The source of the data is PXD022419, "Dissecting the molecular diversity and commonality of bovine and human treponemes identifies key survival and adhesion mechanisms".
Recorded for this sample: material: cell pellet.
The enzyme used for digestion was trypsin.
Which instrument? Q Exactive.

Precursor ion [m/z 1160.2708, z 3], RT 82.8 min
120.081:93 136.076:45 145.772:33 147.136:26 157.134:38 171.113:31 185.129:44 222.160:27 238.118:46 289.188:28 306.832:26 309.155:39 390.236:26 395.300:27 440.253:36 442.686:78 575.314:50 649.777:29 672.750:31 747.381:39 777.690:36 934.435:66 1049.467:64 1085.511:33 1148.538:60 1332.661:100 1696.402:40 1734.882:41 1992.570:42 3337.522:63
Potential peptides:
  IAFDSIEIDAKEYLIGPTAVALVDTEEANTAAK, 90%
Elemental formula: C155H248N36O54
Calculated mass: 3477.7767 Da
Matched intensity: 48%
Cleavages seen: 8 of 32
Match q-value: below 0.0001
Source protein: Large ribosomal subunit protein uL10 (rplJ, A0A0B7GYU5)
Residues: 66-98
Order not fixed by the main ion series: I1-A2, F3-E12, Y13-L22, T25-E27, A28-N29, A31-K33
Peak annotations:
* 289.188 = y3
* 390.236 = y4
* 575.314 = y6
* 934.435 = y9
* 1049.467 = y10
* 1148.538 = y11
* 185.129 = b2
* 1332.661 = b12
* 157.134 = a2
* 171.113 = int. IG
* 120.081 = F immonium
* 136.076 = Y immonium